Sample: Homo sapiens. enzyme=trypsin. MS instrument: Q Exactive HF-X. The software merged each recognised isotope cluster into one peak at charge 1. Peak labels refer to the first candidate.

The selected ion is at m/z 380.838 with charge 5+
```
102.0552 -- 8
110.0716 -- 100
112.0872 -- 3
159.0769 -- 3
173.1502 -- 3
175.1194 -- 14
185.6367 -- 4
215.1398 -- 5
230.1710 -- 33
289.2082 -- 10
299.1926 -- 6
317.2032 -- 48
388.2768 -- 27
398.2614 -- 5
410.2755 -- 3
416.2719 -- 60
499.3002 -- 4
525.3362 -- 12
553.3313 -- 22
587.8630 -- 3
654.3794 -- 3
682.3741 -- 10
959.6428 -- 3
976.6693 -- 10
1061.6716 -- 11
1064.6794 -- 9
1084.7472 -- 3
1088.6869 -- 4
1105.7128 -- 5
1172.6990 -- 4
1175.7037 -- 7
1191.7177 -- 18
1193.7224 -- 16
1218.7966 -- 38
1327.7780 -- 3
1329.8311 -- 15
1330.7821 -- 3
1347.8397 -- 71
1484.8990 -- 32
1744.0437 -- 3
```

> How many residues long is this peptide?
10 residues long.

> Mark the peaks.
m/z 175.12: y1 +R
m/z 976.67: y4 +K(tmt)SK(tmt)
m/z 1105.71: y5 +E
m/z 1218.80: y6 +L
m/z 1347.84: y7 +E
m/z 1484.90: y8 +H
m/z 317.20: b1 +(tmt)-S
m/z 416.27: b2 +V
m/z 553.33: b3 +H
m/z 682.37: b4 +E
m/z 959.64: y4-NH3
m/z 1088.69: y5-NH3
m/z 1329.83: y7-H2O
m/z 398.26: b2-H2O
m/z 289.21: a1
m/z 388.28: a2
m/z 525.34: a3
m/z 654.38: a4
m/z 102.06: imm. E
m/z 110.07: imm. H
m/z 112.09: imm. R-NH3
m/z 230.17: intact tag

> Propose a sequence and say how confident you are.
(tmt)-SVHELEK(tmt)SK(tmt)R, probability 99%